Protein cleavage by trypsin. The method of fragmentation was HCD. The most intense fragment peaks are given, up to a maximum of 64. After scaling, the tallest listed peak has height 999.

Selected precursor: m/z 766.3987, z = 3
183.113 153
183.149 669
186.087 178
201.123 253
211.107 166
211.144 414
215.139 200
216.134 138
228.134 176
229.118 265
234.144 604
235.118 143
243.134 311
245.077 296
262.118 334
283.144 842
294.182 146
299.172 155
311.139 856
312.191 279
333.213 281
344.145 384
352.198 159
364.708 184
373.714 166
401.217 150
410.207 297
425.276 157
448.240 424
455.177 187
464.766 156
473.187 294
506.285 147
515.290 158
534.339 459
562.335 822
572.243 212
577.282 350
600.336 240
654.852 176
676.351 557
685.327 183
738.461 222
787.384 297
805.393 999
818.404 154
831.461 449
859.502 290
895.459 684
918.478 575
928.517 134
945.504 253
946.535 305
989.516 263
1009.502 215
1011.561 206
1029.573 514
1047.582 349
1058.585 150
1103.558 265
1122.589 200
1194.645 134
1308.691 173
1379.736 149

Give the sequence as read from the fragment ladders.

The 3+ precursor ion, m/z 766.3987, has neutral mass 2296.174 Da.

y series read C-terminus first; origin at water plus a proton (19.018):
y2 234.144: +215.126 = a gap that may be K + S (this step gives no order)
y3 333.213: +99.069 = V
y4 448.240: +115.027 = D
y5 577.282: +129.042 = E
y6 676.351: +99.069 = V
y7 805.393: +129.042 = E
y8 918.478: +113.085 = L/I
y9 989.516: +71.038 = A
y10 1103.558: +114.042 = N
What remains between the final y ion and the whole peptide (MH+)? 1193.62 = a gap of unknown composition

The b series is read from the N-terminus and starts from a proton (1.007):
b2 211.144: +210.137 = a gap that may be L/I + P (this step gives no order)
b3 312.191: +101.047 = T
b4 425.276: +113.085 = L/I
b5 562.335: +137.059 = H
b? 859.502: +297.167 = a gap of unknown composition
b? 946.535: +87.033 = S
b? 1047.582: +101.047 = T
b? 1194.645: +147.063 = F
b? 1308.691: +114.046 = N
b? 1379.736: +71.045 = A

These singly charged ions give only part of the sequence: [210.137 Da]TLH[297.167 Da]STFNALEVEDV[215.126 Da]. I and L are not distinguished.

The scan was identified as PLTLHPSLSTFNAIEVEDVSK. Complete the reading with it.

PL weighs 210.137, for the gap of 210.137.
PSL weighs 297.169, for the gap of 297.167.
SK weighs 215.127, for the gap of 215.126.
Whole peptide: calculated 2296.195 Da, measured 2296.174.

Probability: 0.90
Ion assignments: SL-18 internal (183.113) | a2 (183.149) | NA internal (186.087) | SL internal (201.123) | EV-18 internal (211.107) | b2 (211.144) | LT internal (215.139) | y2-18 (216.134) | EV internal (229.118) | y2 (234.144) | HP internal (235.118) | IE internal (243.134) | ED internal (245.077) | FN internal (262.118) | b3-18 (294.182) | NAI internal (299.172) | b3 (312.191) | y3 (333.213) | VED internal (344.145) | TLH internal (352.198) | b7-18^2+ (364.708) | b7^2+ (373.714) | b4 (425.276) | y4 (448.240) | b9-18^2+ (464.766) | EVED internal (473.187) | b10-18^2+ (515.290) | a5 (534.339) | b5 (562.335) | y5 (577.282) | b12^2+ (654.852) | y6 (676.351) | y7-18 (787.384) | y7 (805.393) | b8 (859.502) | y8 (918.478) | b9-18 (928.517) | b9 (946.535) | y9 (989.516) | b10-18 (1029.573) | b10 (1047.582) | y10 (1103.558) | b11 (1194.645) | b12 (1308.691) | b13 (1379.736)